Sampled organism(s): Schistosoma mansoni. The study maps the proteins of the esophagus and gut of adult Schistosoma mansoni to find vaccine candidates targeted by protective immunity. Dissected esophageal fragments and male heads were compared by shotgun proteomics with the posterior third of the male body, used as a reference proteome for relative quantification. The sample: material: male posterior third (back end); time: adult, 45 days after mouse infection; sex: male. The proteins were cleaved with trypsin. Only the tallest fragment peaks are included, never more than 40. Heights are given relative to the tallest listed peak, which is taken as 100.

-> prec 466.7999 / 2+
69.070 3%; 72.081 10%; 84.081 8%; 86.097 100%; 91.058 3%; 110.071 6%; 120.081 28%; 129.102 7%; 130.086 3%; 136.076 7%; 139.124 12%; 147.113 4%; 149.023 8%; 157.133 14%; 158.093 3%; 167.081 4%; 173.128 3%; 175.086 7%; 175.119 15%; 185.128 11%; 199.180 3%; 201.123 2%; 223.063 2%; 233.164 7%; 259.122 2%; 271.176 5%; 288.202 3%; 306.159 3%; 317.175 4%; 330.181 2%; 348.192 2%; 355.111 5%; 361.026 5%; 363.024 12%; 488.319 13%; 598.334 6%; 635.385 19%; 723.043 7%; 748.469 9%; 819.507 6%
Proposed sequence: LAIFSLLR
Match confidence: 99%
Modified residues: none | Chemical formula: C45H77N11O10 | Calculated monoisotopic mass: 931.5855 Da | Intensity explained: 63% | Cleavages seen: 6 of 7 | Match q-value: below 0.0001 | Protein's organism: Schistosoma mansoni | Neutral mass: 931.585 Da | Residues the ladder does not order: S5-L6
Peak assignments: 86.097 imm(L/I); 120.081 imm(F); 157.133 a2; 158.093 y1-NH3; 173.128 int SL-CO; 175.119 y1; 185.128 b2; 201.123 int SL; 271.176 y2-NH3; 288.202 y2; 330.181 int IFS-H2O; 348.192 int IFS; 488.319 y4; 635.385 y5; 748.469 y6; 819.507 y7